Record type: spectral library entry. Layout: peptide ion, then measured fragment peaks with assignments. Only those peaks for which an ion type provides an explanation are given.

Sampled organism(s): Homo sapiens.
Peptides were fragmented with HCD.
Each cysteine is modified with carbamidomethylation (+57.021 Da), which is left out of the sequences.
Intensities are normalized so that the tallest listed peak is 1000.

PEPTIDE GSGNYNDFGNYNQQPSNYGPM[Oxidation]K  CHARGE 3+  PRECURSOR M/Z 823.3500
- 909.4133;1000 y8
- 845.4152;701 y8-CH4SO
- 136.0758;387 imm Y
- 448.2223;226 y4
- 455.2102;167 y8^2
- 391.2006;152 y3
- 384.2240;144 y4-CH4SO
- 812.3594;141 y7
- 611.2865;124 y5
- 278.1134;107 internal-NY
- 243.1089;104 internal-NQ
- 1020.4487;101 y9-NH3
- 434.1674;98 internal-NDFG
- 748.3638;96 y7-CH4SO
- 120.0811;94 imm F
- 101.0715;84 imm Q
- 129.1025;81 y1-H2O
- 423.2118;79 y8-CH4SO^2
- 725.3289;71 y6
- 316.1257;71 b4
- 1009.3644;69 b10-NH3
- 891.4075;68 y8-H2O
- 257.1243;68 internal-QQ
- 691.2322;61 b7-NH3
- 510.2350;59 y9-H2O^2
- 547.2905;50 y5-CH4SO
- 327.2027;37 y3-CH4SO
- 147.1128;36 y1
- 1026.3925;35 b10
- 479.1892;33 b5
- 855.3284;33 b8
- 1019.4583;32 y9-H2O
- 838.3002;32 b8-NH3
- 1172.4368;31 b11-NH3
- 593.2323;31 b6
Certainty: 99%

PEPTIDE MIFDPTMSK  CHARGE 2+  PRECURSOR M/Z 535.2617
- 217.1400;1000 a2
- 563.2939;635 y5
- 825.3918;444 y7
- 245.1352;153 b2
- 129.1042;137 y1-H2O
- 120.0826;104 imm F
- 678.3242;95 y6
- 365.1910;75 y3
- 545.2823;74 y5-H2O
- 938.4744;65 y8
- 234.1483;59 y2
- 199.1101;56 internal-PT
- 417.1851;41 internal-PTMS
- 181.0993;40 internal-PT-H2O
- 147.1151;39 y1
- 130.0882;26 y1-NH3
- 466.2407;24 y4
- 263.1051;22 internal-FD
- 235.1106;20 internal-FD-CO
- 216.1368;13 y2-H2O
- 171.1148;12 internal-PT-CO
- 461.2067;12 internal-FDPT
- 807.3770;12 y7-H2O
Certainty: 99%

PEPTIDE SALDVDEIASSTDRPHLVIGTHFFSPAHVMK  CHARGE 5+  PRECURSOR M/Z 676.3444
- 131.0819;1000 a2
- 110.0718;772 imm H
- 120.0811;672 imm F
- 159.0767;631 b2
- 845.7708;539 y23^3
- 187.1082;444 internal-DV-CO
- 185.1650;438 internal-LV-CO
- 129.1025;404 y1-H2O
- 245.0770;384 internal-DE
- 215.1026;309 internal-DV
- 229.1181;307 internal-LD
- 916.4688;292 y8
- 147.1133;289 y1
- 822.0903;265 y22^3
- 278.1538;263 y2
- 157.1339;242 internal-AL-CO
- 1063.5425;232 y9
- 213.1599;189 internal-LV
- 185.1287;183 internal-AL
- 964.8212;161 y26^3
- 201.1232;159 internal-LD-CO
- 682.3694;148 y6
- 769.4001;144 y7
- 883.4697;139 y24^3
- 344.1471;134 internal-VDE
- 785.9113;128 y14^2
- 330.1293;127 internal-DVD
- 459.1725;121 internal-DVDE
- 272.1620;119 b3
- 130.0868;118 y1-NH3
- 387.1891;114 b4
- 358.1604;114 internal-DEI
- 377.2248;107 y3
- 825.4128;102 b8-H2O
Certainty: 98%

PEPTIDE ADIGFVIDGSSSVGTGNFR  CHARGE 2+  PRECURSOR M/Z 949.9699
- 1296.6204;1000 y13
- 1183.5372;967 y12
- 1068.5104;793 y11
- 651.3214;433 y6
- 504.2433;408 b5
- 1395.6864;405 y14
- 603.3134;317 b6
- 304.1660;249 internal-GFV
- 924.4517;248 y9
- 837.4227;187 y8
- 357.1790;174 b4
- 1011.4934;173 y10
- 476.2519;166 a5
- 493.2531;144 y4
- 417.2513;143 internal-IGFV
- 318.1823;128 internal-IGF
- 750.3888;78 y7
- 120.0812;75 imm F
- 433.2100;70 internal-DIGF
- 575.3196;70 a6
- 585.3050;62 b6-H2O
- 594.2991;53 y5
- 175.1198;48 y1
- 286.1399;43 internal-DIG
- 247.1441;40 internal-FV
- 339.1669;39 b4-H2O
- 486.2347;37 b5-H2O
- 205.0979;35 internal-GF
- 177.1013;24 internal-GF-CO
Certainty: 99%

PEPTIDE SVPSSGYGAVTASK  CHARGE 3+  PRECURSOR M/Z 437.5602
- 159.1133;1000 a2
- 136.0760;613 imm Y
- 129.1027;580 y1-H2O
- 406.2318;479 y4
- 505.3002;300 y5
- 633.3582;268 y7
- 234.1458;210 y2
- 157.0978;201 internal-PS-CO
- 187.1084;199 b2
- 305.1838;196 y3
- 1027.5139;187 y11
- 940.4675;178 y10
- 147.1130;176 y1
- 185.0924;144 internal-PS
- 562.7828;144 y12^2
- 576.3395;122 y6
- 130.0863;107 y1-NH3
- 796.4215;64 y8
- 549.2329;51 internal-PSSGYG
- 329.1494;49 internal-PSSG
- 253.1537;44 y5^2
- 1009.5042;43 y11-H2O
- 216.1350;43 y2-H2O
- 228.1350;43 internal-GAV
- 221.0927;39 internal-GY
Certainty: 99%